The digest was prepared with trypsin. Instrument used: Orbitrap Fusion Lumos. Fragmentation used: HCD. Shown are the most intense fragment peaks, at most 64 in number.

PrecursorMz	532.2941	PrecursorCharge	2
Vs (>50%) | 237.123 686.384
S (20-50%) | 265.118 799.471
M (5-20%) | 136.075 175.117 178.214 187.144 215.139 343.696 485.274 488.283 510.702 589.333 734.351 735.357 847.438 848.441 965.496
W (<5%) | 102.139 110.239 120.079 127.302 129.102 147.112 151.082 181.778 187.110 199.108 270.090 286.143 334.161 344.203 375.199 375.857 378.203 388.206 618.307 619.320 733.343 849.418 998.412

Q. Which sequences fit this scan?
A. TYLPTIAER, probability 99%

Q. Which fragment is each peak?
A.
  686.384 y6
  237.123 a2
  265.118 b2
  799.471 y7
  343.696 y6²⁺
  187.144 int. TI-CO
  589.333 y5
  175.117 y1
  215.139 int. TI
  488.283 y4
  136.075 immonium Y
  375.199 y3
  199.108 int. PT
  378.203 b3

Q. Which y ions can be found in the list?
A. y1, y3, y4, y5, y6 and y7.

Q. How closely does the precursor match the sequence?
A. The expected m/z is 532.2928, making the error +2.5 ppm.